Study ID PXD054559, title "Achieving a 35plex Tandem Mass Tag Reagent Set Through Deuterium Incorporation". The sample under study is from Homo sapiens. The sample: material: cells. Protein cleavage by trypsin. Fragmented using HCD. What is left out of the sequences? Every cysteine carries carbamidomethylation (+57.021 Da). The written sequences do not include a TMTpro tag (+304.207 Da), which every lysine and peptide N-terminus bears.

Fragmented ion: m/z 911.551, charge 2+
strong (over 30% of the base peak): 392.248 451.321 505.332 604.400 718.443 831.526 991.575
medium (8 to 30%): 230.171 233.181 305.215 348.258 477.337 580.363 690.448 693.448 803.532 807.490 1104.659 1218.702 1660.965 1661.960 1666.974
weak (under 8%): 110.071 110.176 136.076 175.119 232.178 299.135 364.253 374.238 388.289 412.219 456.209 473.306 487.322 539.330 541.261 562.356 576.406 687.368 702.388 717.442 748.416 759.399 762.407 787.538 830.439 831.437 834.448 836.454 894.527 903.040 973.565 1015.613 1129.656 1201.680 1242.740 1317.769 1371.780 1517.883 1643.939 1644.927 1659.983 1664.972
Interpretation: SIVNLPSNLEK
Posterior probability: 99%
Modifications: only the fixed ones
Formula: C69[13C]14H142N16[15N]4O24
Theoretical neutral mass: 1821.0857 Da
Matched intensity: 77%
Bonds covered: 10 of 10
From protein: ATP-binding cassette sub-family E member 1 (ABCE1, P61221)
Termini: one end was not made by the enzyme
Peaks accounted for: 451.321 (y1 +K) | 580.363 (y2 +E) | 693.448 (y3 +L) | 807.490 (y4 +N) | 894.527 (y5 +S) | 991.575 (y6 +P) | 1104.659 (y7 +L) | 1218.702 (y8 +N) | 1317.769 (y9 +V) | 392.248 (b1 +S) | 505.332 (b2 +I) | 604.400 (b3 +V) | 718.443 (b4 +N) | 831.526 (b5 +L) | 1015.613 (b7 +PS) | 1129.656 (b8 +N) | 1242.740 (b9 +L) | 1371.780 (b10 +E) | 562.356 (y2-18) | 973.565 (y6-18) | 1201.680 (y8-17) | 487.322 (b2-18) | 364.253 (a1) | 477.337 (a2) | 576.406 (a3) | 690.448 (a4) | 803.532 (a5) | 903.040 (p-17(2+)) | 299.135 (internal-PSN) | 412.219 (internal-NLPS) | 541.261 (internal-PSNLE) | 305.215 (cleaved tag)